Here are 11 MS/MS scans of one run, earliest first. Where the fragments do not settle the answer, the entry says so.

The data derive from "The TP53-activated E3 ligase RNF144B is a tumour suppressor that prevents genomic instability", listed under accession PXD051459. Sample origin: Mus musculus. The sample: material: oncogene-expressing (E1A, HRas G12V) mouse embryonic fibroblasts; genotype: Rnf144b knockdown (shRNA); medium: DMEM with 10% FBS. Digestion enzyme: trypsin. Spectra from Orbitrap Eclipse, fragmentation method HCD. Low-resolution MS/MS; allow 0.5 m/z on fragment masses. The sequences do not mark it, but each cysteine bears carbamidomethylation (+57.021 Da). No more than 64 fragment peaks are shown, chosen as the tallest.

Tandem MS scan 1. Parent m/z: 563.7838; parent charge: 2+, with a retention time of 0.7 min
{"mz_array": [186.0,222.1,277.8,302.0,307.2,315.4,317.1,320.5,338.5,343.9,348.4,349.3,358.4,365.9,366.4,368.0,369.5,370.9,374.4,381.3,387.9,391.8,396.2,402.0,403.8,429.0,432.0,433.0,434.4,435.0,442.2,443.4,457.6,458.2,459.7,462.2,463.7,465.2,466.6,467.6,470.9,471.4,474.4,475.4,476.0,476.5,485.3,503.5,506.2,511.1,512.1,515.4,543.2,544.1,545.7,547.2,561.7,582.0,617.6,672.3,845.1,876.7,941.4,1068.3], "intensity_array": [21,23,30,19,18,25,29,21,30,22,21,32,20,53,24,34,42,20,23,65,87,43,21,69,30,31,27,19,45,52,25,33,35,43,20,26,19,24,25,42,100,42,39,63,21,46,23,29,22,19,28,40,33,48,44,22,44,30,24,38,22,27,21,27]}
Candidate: GGPSGGMRGPPR with an M+1 precursor
Confidence: 50%
Fragment ions: 506.2 y10++, 544.1 b7

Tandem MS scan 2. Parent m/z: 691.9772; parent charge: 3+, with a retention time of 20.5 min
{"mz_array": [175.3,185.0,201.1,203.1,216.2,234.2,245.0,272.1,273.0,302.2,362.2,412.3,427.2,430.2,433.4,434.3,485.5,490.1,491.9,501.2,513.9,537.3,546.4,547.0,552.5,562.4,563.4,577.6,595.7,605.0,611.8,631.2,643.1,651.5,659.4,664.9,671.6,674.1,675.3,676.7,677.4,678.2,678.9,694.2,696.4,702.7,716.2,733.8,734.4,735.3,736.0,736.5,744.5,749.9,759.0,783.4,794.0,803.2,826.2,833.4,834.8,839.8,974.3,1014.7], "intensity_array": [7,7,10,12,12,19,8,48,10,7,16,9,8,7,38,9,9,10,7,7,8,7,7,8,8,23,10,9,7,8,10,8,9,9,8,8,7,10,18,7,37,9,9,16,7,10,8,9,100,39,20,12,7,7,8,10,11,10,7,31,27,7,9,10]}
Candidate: no confident match

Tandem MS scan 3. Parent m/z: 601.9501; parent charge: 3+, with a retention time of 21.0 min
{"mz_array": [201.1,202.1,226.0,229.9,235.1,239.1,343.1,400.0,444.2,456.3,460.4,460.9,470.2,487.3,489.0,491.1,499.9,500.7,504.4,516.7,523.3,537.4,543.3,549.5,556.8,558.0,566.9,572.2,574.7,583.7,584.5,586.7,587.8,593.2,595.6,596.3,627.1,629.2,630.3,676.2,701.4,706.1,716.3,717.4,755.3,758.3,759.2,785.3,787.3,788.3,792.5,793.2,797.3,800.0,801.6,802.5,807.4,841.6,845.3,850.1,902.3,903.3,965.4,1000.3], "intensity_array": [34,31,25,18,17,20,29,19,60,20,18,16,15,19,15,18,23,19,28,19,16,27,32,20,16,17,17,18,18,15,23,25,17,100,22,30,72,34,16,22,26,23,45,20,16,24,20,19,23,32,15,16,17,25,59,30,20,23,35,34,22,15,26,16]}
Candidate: EASDLSLSLTGDDGGPNR
Confidence: 40%
Fragment ions: 787.3 y8, 201.1 b2 +EA, 716.3 b7, 595.6 b12++, 758.3 b16++, 785.3 b8-H2O, 717.4 b7 isotope

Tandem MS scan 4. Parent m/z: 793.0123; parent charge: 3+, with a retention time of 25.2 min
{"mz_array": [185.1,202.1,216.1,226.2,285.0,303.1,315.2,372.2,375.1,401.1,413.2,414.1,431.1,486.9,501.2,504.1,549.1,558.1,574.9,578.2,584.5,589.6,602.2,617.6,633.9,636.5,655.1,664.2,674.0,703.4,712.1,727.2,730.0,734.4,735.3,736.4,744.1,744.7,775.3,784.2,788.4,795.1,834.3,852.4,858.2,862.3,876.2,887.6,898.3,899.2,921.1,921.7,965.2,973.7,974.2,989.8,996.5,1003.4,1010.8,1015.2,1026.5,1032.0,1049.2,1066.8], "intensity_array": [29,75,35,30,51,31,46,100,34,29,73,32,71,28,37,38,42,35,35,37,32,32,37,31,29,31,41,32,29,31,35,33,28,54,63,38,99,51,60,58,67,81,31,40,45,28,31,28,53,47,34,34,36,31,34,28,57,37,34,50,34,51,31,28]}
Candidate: SNTQPSSCSSEVSKPDGAGEGPAQ
Confidence: 90%
PTMs: only the fixed ones
Taxon: Mus musculus
Termini: one end was not made by the enzyme
Fragment ions: 315.2 y3 +PAQ, 372.2 y4 +G, 501.2 y5 +E, 558.1 y6 +G, 898.3 y10, 1026.5 y11 +K, 974.2 y20++, 202.1 b2 +SN, 303.1 b3 +T, 431.1 b4 +Q, 862.3 b8, 1003.4 b20++, 1032.0 b21++ +G, 185.1 b2-NH3

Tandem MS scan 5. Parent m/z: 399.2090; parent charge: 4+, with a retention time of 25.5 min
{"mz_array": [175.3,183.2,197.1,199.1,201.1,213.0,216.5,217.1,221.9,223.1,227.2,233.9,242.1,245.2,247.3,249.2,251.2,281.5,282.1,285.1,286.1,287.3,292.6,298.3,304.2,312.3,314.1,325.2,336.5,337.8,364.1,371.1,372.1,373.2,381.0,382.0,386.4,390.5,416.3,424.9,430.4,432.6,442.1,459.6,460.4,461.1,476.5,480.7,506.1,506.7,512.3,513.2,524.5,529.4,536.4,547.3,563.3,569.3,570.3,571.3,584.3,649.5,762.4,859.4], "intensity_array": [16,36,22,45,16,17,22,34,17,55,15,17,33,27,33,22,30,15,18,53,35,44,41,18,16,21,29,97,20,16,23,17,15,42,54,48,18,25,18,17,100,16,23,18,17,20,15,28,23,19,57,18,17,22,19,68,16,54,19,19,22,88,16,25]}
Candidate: PFQSSSTPLHLSHR
Confidence: 99%
PTMs: none
Taxon: Mus musculus
Fragment ions: 175.3 y1 +R, 312.3 y2 +H, 512.3 y4 +LS, 649.5 y5 +H, 325.2 y5++, 762.4 y6 +L, 430.4 y7++ +P, 287.3 y7+++, 524.5 y9++ +ST, 245.2 b2 +PF, 373.2 b3 +Q, 547.3 b5 +SS, 227.2 b2-H2O, 217.1 a2, 513.2 y4 isotope

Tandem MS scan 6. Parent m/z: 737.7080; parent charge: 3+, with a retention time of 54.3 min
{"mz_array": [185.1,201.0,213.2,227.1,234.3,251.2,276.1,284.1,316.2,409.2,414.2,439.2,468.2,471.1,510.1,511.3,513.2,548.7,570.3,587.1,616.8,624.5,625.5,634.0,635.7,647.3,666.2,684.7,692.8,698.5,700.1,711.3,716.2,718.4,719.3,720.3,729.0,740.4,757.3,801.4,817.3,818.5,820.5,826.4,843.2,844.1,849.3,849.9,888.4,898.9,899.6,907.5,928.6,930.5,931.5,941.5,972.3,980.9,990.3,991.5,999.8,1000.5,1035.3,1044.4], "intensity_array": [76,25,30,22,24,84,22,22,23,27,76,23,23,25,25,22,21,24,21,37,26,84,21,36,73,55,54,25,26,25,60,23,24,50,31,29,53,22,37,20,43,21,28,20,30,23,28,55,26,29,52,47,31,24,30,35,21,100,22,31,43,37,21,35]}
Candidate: not identified

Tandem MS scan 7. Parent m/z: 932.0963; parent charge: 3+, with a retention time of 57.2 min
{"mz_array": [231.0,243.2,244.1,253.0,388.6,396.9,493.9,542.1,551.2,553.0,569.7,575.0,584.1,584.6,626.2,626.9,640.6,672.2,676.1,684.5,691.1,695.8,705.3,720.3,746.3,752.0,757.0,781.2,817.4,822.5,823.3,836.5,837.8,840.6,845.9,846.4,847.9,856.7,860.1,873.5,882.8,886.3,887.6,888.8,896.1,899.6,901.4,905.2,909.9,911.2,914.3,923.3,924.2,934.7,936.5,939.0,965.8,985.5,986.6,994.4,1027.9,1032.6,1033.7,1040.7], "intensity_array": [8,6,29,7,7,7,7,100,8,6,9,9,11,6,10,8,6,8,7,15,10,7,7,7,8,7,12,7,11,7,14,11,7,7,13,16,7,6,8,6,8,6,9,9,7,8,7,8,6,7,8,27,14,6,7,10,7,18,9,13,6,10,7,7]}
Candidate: IEDNEGHQAGDLTESDPPALEGEELK with an M+1 precursor
Confidence: 90%
PTMs: none
Taxon: Mus musculus
Fragment ions: 817.4 y7, 985.5 y9 +PA, 542.1 y10++ +P, 923.3 b8, 994.4 b9 +A, 691.1 b13++, 584.1 b5-NH3 or b11++, 905.2 b17++ or b8-H2O, 924.2 b8 isotope, 986.6 y9 isotope

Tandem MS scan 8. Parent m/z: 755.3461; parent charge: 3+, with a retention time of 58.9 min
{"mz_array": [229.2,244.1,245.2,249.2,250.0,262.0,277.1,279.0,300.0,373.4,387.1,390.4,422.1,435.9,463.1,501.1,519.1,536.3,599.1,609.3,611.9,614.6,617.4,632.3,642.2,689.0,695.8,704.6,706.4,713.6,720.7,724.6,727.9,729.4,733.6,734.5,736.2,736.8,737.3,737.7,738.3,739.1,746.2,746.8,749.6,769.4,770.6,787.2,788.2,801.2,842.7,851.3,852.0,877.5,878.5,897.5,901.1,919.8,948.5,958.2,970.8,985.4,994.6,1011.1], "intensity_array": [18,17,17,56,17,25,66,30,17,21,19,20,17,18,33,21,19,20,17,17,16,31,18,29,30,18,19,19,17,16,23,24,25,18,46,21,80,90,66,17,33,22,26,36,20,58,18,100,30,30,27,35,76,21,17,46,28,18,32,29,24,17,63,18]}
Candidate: FEADVETPFQSDQHLEQSR with an M+1 precursor
Confidence: 95%
PTMs: none
Taxon: Mus musculus
Fragment ions: 262.0 y2 +SR, 632.3 y5 +LEQ, 769.4 y6 +H, 897.5 y7 +Q, 614.6 y10++ +QSD, 736.8 y12++ +PF, 787.2 y13++ +T, 851.3 y14++ +E, 901.1 y15++ +V, 277.1 b2 +FE, 463.1 b4 +AD, 245.2 y2-NH3, 617.4 b11-H2O++, 249.2 a2, 770.6 y6 isotope

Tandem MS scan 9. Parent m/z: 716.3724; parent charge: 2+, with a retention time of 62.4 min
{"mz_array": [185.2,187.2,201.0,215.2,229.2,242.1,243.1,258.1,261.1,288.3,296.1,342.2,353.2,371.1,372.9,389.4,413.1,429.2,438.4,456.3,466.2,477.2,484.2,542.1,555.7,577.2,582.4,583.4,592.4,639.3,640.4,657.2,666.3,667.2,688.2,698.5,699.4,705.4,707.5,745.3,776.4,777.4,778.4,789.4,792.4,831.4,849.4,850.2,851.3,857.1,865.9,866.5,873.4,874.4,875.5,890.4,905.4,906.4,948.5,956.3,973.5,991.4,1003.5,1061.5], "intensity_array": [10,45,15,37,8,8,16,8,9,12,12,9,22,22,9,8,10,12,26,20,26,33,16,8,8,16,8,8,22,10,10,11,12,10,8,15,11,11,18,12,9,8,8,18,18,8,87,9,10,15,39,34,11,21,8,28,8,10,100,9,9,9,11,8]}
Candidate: ELAGIVGSLN[Deamidated]SENK
Confidence: 98%
PTMs: deamidation on N10
Taxon: Mus musculus
Fragment ions: 261.1 y2 +NK, 477.2 y4 +SE, 592.4 y5 +N[Deamidated], 705.4 y6 +L, 792.4 y7 +S, 849.4 y8 +G, 948.5 y9 +V, 1061.5 y10 +I, 243.1 b2 +EL, 371.1 b4 +AG, 484.2 b5 +I, 583.4 b6 +V, 688.2 y6-NH3, 296.1 b3-H2O, 353.2 b4-H2O, 466.2 b5-H2O, 215.2 a2, 456.3 a5, 707.5 prec-H2O++, 850.2 y8 isotope

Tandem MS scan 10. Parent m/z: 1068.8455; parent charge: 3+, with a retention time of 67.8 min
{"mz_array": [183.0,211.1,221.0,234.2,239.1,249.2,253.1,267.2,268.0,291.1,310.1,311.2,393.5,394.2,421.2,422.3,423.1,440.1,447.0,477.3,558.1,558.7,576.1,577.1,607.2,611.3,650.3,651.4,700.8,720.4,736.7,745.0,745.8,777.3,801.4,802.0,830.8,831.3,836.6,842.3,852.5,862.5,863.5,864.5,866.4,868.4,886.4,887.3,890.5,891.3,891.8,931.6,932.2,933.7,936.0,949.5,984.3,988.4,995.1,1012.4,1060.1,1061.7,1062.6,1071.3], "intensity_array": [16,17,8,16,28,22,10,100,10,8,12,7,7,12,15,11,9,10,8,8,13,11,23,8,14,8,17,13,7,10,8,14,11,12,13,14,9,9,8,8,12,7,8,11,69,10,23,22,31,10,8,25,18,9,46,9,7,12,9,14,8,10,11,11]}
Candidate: RSPEHLGLPQSQSALEMPN[Deamidated]GSTPGGPISSGSQ
Confidence: 90%
PTMs: deamidation on N19
Taxon: Mus musculus
Fragment ions: 234.2 y2 +SQ, 291.1 y3 +G, 886.4 y10, 607.2 b5, 720.4 b6 +L, 777.3 b7 +G, 890.5 b8 +L, 745.0 b14++, 801.4 b15++ +L, 866.4 b16++ +E, 931.6 b17++ +M, 447.0 y5-H2O, 868.4 y10-H2O, 862.5 a8

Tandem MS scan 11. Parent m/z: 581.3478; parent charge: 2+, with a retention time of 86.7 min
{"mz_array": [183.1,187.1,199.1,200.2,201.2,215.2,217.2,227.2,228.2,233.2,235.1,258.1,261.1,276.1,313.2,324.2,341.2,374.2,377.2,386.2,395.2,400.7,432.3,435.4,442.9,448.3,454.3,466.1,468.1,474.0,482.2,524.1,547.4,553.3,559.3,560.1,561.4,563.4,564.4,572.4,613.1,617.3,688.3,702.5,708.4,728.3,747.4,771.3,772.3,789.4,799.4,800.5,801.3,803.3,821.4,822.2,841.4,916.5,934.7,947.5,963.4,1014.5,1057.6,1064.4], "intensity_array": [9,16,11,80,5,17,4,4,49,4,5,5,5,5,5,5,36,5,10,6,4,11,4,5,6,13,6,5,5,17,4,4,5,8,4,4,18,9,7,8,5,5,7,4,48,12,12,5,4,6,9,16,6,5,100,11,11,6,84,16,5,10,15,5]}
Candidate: NLILFLATEK
Confidence: 99%
PTMs: none
Taxon: Mus musculus
Termini: one end was not made by the enzyme
Fragment ions: 276.1 y2 +EK, 377.2 y3 +T, 448.3 y4 +A, 561.4 y5 +L, 708.4 y6 +F, 821.4 y7 +L, 934.7 y8 +I, 228.2 b2 +NL, 341.2 b3 +I, 454.3 b4 +L, 258.1 y2-H2O, 916.5 y8-H2O, 324.2 b3-NH3, 200.2 a2, 313.2 a3, 572.4 prec-H2O++